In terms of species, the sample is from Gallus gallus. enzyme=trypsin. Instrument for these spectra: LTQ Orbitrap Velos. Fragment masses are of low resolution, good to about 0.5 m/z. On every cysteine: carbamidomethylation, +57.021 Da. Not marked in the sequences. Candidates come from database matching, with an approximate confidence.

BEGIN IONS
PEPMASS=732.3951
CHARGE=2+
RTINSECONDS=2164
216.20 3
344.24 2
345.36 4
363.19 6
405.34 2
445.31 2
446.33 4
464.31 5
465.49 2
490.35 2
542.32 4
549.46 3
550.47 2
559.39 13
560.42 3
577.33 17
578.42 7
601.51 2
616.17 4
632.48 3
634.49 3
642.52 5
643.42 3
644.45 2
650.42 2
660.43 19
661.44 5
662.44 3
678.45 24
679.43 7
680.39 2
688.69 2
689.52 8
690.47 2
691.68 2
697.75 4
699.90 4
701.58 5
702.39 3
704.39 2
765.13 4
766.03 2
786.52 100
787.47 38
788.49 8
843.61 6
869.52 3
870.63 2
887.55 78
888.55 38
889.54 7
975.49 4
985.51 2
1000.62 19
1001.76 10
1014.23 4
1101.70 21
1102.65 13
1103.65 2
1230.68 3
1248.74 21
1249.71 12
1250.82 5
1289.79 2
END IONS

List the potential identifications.
SKFTITPGSEQIR
Confidence in the match: 0.99

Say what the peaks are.
* 632.48 = y5
* 689.52 = y6
* 786.52 = y7
* 887.55 = y8
* 1000.62 = y9
* 1101.70 = y10
* 1248.74 = y11
* 216.20 = b2
* 363.19 = b3
* 464.31 = b4
* 577.33 = b5
* 678.45 = b6
* 1289.79 = b12
* 869.52 = y8-H2O
* 1230.68 = y11-H2O
* 446.33 = b4-H2O
* 559.39 = b5-H2O
* 660.43 = b6-H2O
* 549.46 = a5
* 650.42 = a6
* 465.49 = b4 isotope
* 578.42 = b5 isotope
* 679.43 = b6 isotope
* 690.47 = y6 isotope
* 787.47 = y7 isotope
* 870.63 = y8-H2O isotope
* 888.55 = y8 isotope
* 1001.76 = y9 isotope
* 1102.65 = y10 isotope
* 1249.71 = y11 isotope

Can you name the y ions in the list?
y5, y6, y7, y8, y9, y10 and y11.

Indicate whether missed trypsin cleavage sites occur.
1 altogether: after K2.

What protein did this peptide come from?
Aconitate hydratase, mitochondrial (ACO2, Q8AYI3), residues 414 to 426.

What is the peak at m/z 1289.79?
The ion b12 gives the peak at m/z 1289.79; it corresponds to the first 12 residues (SKFTITPGSEQI), charge 1+.